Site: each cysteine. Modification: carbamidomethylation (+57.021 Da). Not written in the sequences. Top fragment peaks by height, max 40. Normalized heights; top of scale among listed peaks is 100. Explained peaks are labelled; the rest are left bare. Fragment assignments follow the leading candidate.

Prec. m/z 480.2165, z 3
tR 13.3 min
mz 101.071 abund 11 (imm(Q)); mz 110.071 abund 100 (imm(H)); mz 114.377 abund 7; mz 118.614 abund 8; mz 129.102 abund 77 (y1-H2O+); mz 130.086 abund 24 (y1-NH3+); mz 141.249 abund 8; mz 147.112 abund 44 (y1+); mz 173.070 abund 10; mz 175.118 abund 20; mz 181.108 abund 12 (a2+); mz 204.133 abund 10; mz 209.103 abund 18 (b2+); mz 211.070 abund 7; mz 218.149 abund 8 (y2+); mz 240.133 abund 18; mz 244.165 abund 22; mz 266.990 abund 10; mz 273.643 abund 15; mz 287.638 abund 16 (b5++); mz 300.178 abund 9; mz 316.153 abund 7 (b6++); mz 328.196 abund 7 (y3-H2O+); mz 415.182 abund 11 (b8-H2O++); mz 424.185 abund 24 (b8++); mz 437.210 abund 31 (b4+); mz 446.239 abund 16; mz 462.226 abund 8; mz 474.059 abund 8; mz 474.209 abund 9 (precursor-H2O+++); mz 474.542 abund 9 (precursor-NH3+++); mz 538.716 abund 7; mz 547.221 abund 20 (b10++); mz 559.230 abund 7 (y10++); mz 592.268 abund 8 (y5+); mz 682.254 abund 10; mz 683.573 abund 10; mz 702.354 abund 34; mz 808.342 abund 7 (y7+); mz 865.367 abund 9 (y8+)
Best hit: HAIDHGSEMDQAK
Estimated probability: 99%
Modified residues: none
Elemental formula: C58H91N19O22S
Monoisotopic mass: 1437.6307 Da
Error: -2.1 ppm
Residues the ladder does not order: H1-A2, S7-E8, M9-D10

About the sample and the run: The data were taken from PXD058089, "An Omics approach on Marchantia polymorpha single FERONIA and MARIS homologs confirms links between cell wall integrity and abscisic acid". Sample origin: Marchantia polymorpha. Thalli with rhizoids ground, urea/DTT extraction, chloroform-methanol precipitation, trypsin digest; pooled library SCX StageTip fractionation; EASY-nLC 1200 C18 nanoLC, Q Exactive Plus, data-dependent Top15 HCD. The sample: run type: fraction series; material: thallus with rhizoids; pooled conditions: Tak-1, Tak-2, Mpfer-1, Mpmri-1; extract: strong cation exchange fractionation; fraction: SCX fraction 8. The protein sample was treated with trypsin for digestion. MS/MS on Q Exactive Plus, fragmentation by HCD.